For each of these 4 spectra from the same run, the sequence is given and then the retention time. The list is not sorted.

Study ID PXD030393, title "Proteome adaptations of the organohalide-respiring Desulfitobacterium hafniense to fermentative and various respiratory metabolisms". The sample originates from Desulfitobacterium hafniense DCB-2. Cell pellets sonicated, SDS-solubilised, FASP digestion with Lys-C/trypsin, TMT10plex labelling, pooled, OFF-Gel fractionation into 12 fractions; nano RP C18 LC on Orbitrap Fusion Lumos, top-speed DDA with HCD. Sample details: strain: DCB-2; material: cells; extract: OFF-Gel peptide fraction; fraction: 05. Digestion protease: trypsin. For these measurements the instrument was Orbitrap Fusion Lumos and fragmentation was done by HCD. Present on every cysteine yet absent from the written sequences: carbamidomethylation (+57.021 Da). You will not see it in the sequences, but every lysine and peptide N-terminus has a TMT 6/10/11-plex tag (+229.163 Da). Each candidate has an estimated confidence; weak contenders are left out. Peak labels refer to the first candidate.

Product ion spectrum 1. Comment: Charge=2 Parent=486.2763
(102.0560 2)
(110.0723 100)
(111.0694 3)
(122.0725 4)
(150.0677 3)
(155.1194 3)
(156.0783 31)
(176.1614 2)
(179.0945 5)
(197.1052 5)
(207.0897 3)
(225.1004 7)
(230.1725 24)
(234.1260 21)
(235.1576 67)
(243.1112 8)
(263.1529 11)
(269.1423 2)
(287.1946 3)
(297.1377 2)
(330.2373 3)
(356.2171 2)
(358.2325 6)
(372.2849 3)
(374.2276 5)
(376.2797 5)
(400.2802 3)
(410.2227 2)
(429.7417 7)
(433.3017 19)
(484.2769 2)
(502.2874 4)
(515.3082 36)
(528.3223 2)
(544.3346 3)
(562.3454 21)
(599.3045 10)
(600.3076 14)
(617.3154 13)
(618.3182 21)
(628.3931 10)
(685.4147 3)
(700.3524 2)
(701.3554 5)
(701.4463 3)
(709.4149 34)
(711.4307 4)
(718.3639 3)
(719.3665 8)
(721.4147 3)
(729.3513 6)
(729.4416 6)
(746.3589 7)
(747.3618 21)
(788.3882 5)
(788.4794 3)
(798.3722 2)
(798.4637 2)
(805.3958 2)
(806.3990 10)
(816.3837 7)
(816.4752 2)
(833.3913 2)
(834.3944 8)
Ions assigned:
y1 156.0783
y2 243.1112
b1 287.1946
b2 400.2802
b3 515.3082
b4 628.3931
b5 729.4416
b6 816.4752
y2-H2O 225.1004
b5-H2O 711.4307
b6-H2O 798.4637
a2 372.2849
a5 701.4463
a6 788.4794
immonium H 110.0723
intact tag 230.1725
Call: GIDLTSH
Reliability: very strong, 98%
Recorded at 68.7 min

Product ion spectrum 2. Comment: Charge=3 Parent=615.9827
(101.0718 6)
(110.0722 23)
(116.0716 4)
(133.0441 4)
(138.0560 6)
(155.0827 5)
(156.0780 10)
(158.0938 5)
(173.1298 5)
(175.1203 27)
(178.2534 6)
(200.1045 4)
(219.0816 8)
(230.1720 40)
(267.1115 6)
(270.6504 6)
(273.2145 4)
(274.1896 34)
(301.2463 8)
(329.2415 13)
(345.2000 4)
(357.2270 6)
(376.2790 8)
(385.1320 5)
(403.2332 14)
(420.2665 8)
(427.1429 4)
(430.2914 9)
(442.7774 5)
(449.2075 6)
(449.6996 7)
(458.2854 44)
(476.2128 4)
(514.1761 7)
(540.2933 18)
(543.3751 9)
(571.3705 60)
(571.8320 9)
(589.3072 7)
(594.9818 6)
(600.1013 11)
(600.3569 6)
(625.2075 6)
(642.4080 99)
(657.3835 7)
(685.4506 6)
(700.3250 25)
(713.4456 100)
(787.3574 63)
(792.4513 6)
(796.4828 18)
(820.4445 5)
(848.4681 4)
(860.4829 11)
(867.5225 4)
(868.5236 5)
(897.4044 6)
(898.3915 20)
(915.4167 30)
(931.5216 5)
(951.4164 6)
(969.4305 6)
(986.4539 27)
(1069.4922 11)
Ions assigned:
y1 175.1203
y2 274.1896
y3 403.2332
y4 540.2933
y4++ 270.6504
y5 700.3250
y6 787.3574
y7 915.4167
y8 986.4539
b1 329.2415
b2 458.2854
b3 571.3705
b4 642.4080
b5 713.4456
b6 860.4829
b7 931.5216
y1-NH3 158.0938
y7-H2O 897.4044
y7-NH3 898.3915
y7-H2O++ 449.2075
y7-NH3++ 449.6996
y8-NH3 969.4305
y9-CH4SO 1069.4922
b6-CH4SO 796.4828
b7-CH4SO 867.5225
a1 301.2463
a2 430.2914
a3 543.3751
a5 685.4506
int(AQ) 200.1045
int(AM(ox)) 219.0816
int(HE) 267.1115
int(SCH) 385.1320
int(CHE) 427.1429
int(SCHE) 514.1761
immonium Q 101.0718
immonium H 110.0722
immonium C(cam) 133.0441
intact tag 230.1720
Call: VQ(deam)LAAM(ox)AQSCHEVR
Reliability: very strong, 99%
Recorded at 63.9 min

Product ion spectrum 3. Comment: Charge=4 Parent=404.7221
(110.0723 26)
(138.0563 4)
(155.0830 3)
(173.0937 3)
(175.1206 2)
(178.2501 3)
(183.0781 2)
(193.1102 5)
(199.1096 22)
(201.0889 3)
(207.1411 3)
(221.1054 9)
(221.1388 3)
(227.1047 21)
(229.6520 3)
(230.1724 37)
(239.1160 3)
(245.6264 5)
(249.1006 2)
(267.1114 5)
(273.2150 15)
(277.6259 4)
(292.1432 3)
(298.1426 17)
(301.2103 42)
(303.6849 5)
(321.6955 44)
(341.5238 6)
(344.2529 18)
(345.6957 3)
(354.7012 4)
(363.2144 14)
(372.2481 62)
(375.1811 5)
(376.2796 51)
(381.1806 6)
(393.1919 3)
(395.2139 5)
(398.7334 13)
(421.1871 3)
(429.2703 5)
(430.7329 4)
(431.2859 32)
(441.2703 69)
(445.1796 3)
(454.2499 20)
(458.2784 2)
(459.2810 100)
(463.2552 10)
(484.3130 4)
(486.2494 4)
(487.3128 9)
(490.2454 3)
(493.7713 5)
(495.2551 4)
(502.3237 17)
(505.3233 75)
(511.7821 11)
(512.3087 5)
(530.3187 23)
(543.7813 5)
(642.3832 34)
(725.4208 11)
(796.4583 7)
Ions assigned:
y1 376.2796
y2 505.3233
y3 642.3832
y3++ 321.6955
y4++ 395.2139
y5++ 430.7329
y6++ 495.2551
y7++ 543.7813
b1 301.2103
b2 372.2481
b3 459.2810
b4 530.3187
y2-H2O 487.3128
y4-CH4SO 725.4208
y4-CH4SO++ 363.2144
y5-CH4SO 796.4583
y5-CH4SO++ 398.7334
y6-CH4SO++ 463.2552
y6-H2O++ 486.2494
y7-CH4SO++ 511.7821
b3-H2O 441.2703
b4-H2O 512.3087
a1 273.2150
a2 344.2529
a3 431.2859
a4 502.3237
int(EA-CO) 173.0937
int(EA-H2O) 183.0781
int(PE-CO) 199.1096
int(EA) 201.0889
int(PE) 227.1047
int(HE-CO) 239.1160
int(HE-H2O) 249.1006
int(HE) 267.1114
int(APE) 298.1426
int(PEAM(ox)) 445.1796
immonium H 110.0723
intact tag 230.1724
Call: AASAPEAM(ox)HEK
Reliability: very strong, 99%
Recorded at 47.3 min

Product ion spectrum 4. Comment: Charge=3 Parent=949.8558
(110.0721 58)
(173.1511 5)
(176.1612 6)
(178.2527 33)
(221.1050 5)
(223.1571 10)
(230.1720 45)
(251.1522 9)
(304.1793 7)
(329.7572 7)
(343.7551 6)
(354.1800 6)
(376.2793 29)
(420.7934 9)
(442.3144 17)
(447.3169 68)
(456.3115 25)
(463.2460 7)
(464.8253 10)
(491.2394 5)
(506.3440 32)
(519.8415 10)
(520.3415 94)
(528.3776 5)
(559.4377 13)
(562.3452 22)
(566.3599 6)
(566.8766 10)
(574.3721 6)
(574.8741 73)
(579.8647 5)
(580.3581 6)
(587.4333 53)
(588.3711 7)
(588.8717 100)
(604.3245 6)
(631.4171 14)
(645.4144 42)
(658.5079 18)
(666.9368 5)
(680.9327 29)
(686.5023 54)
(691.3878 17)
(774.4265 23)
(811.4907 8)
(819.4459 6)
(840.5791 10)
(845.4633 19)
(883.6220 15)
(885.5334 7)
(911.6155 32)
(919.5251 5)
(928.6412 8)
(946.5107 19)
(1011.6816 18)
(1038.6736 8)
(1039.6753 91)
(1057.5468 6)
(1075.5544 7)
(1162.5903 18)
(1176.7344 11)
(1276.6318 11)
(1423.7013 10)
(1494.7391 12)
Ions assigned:
y1 376.2793
y2 447.3169
y3 562.3452
y4 691.3878
b1 587.4333
b2 686.5023
b2++ 343.7551
b4 840.5791
b4++ 420.7934
b5 911.6155
b5++ 456.3115
b6 1039.6753
b6++ 520.3415
b7 1176.7344
b7++ 588.8717
b8++ 645.4144
b9++ 680.9327
b11++ 811.4907
b13++ 919.5251
y5-CH4SO 774.4265
y6-CH4SO 845.4633
y7-CH4SO 946.5107
y8-CH4SO 1075.5544
y9-CH4SO 1162.5903
y10-CH4SO 1276.6318
y11-CH4SO 1423.7013
y12-CH4SO 1494.7391
b7-H2O++ 579.8647
b7-NH3++ 580.3581
a1 559.4377
a2 658.5079
a5 883.6220
a6 1011.6816
int(HL-CO) 223.1571
int(HL) 251.1522
int(PGAQ) 354.1800
int(PGAQH) 491.2394
int(PGAQHL) 604.3245
immonium H 110.0721
intact tag 230.1720
Call: KVPGAQHLAFNSETAM(ox)EDAK
Reliability: very strong, 99%
Recorded at 72.3 min